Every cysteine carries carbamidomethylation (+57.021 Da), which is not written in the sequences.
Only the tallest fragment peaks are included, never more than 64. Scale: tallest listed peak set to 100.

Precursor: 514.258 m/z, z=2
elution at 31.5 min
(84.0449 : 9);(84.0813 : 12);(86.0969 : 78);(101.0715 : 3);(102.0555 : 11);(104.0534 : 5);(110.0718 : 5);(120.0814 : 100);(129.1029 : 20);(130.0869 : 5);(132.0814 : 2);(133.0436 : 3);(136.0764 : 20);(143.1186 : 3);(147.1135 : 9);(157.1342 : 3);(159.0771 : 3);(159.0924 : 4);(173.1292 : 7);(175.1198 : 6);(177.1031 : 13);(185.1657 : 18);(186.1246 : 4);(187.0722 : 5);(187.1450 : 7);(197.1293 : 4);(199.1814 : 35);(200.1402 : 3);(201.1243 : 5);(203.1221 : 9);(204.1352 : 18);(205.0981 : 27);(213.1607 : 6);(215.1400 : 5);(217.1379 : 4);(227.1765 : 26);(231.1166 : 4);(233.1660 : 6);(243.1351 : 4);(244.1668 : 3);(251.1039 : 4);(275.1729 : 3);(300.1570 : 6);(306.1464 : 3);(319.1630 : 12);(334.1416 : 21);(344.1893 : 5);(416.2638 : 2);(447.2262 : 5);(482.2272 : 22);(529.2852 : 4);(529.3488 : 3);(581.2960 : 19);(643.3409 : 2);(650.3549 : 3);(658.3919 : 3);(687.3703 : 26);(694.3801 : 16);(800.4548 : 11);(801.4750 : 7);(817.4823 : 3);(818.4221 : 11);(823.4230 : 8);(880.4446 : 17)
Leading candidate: FGELVYDGK (confidence 99%)
Modified residues: none
Formula: C48H70N10O15
Calculated mass: 1026.5022 Da
Cleavages seen: 8 of 8
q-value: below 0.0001
Stretches of unproven order: none
Fragment assignments: [(147.1135, "y1"), (204.1352, "y2"), (319.1630, "y3"), (482.2272, "y4"), (581.2960, "y5"), (694.3801, "y6"), (823.4230, "y7"), (880.4446, "y8"), (205.0981, "b2"), (334.1416, "b3"), (447.2262, "b4"), (129.1029, "y1-18"), (130.0869, "y1-17"), (186.1246, "y2-18"), (177.1031, "a2"), (306.1464, "a3"), (159.0771, "int(GE-28)"), (185.1657, "int(LV-28)"), (187.0722, "int(GE)"), (213.1607, "int(LV)"), (215.1400, "int(EL-28)"), (243.1351, "int(EL)"), (300.1570, "int(GEL)"), (84.0449, "E-18 immonium"), (84.0813, "K-17 immonium"), (86.0969, "L/I immonium"), (102.0555, "E immonium"), (120.0814, "F immonium"), (136.0764, "Y immonium")]

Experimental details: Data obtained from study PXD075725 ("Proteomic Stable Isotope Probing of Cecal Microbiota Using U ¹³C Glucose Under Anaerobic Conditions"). The sample: organism: mouse cecal microbiota; treatment: 100% U-13C glucose labelling; medium: deoxygenated M9 medium with 0.3 g/L sodium thioglycolate; setting: anaerobic incubation. Proteins were proteolysed with trypsin. Data were collected with HCD fragmentation on Orbitrap Fusion Lumos.